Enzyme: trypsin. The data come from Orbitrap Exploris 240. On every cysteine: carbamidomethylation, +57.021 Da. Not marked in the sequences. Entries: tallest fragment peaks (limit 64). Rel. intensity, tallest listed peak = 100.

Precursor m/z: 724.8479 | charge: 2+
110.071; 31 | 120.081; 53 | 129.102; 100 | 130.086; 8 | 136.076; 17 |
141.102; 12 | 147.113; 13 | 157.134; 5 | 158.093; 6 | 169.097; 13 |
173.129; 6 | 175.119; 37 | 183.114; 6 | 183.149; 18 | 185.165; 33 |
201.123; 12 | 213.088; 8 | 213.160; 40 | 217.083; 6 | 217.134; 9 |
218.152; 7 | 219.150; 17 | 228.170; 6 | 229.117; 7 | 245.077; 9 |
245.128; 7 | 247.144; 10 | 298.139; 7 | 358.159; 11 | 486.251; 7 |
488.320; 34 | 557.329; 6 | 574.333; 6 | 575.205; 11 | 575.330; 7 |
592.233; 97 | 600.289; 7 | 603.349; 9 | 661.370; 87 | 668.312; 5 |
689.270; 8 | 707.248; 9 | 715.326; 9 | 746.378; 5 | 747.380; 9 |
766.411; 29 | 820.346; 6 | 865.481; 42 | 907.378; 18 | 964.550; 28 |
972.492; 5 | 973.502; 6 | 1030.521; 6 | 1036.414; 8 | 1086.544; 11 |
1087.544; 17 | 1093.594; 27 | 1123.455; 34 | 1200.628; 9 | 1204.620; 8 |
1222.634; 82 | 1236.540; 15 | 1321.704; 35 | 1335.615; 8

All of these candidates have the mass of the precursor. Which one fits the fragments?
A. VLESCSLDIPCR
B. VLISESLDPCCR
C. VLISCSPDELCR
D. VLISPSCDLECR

VLISESLDPCCR, option B. b and y ions with a match: 3 for A, 8 for B, 5 for C and 5 for D.

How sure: very high, 99%
Labelled peaks: 158.093: y1-17; 175.119: y1; 185.165: a2; 213.160: b2; 575.205: y4-17; 592.233: y4; 820.346: y6; 907.378: y7; 1036.414: y8; 1123.455: y9; 1236.540: y10
Probable co-eluting peptide: KVEEVVYDLSIR, charge 2, m/z 725.40; its peaks: 228.170: b2; 488.320: y4; 603.349: y5; 766.411: y6; 865.481: y7; 964.550: y8; 1093.594: y9; 1222.634: y10; 1321.704: y11